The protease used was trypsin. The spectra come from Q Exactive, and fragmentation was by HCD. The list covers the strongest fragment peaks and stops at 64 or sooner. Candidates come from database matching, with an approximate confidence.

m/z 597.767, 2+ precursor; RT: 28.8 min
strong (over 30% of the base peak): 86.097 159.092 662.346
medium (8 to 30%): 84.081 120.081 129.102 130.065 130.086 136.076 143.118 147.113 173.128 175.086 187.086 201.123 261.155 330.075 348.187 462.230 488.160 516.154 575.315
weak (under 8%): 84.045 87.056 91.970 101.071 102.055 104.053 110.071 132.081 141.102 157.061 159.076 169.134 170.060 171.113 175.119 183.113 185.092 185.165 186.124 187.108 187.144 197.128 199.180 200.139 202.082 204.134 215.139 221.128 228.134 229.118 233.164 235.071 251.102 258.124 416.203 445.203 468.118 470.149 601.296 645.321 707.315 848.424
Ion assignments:
immonium K-NH3: 84.081
immonium L/I: 86.097
immonium N: 87.056
y1-H2O: 129.102
y1-NH3: 130.086
y1: 147.113
immonium W: 159.092
SI-CO internal: 173.128
SI-H2O internal: 183.113
y2-H2O: 186.124
y2-NH3: 187.108
IN-CO internal: 200.139
SI internal: 201.123
NS internal: 202.082
y2: 204.134
IN internal: 228.134
AW internal: 258.124
y3: 261.155
y4: 348.187
y8-NH3++: 416.203
y5-NH3: 445.203
y5: 462.230
y6: 575.315
y7-NH3: 645.321
y7: 662.346
y8: 848.424
Rank 1: C(+57.02)DAWSINSGGK - 99%
Modified residues: carbamidomethylation on C1; Calculated monoisotopic mass: 1193.5135 Da; Explained intensity: 62%; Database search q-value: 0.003; Order not fixed by the main ion series: C1-A3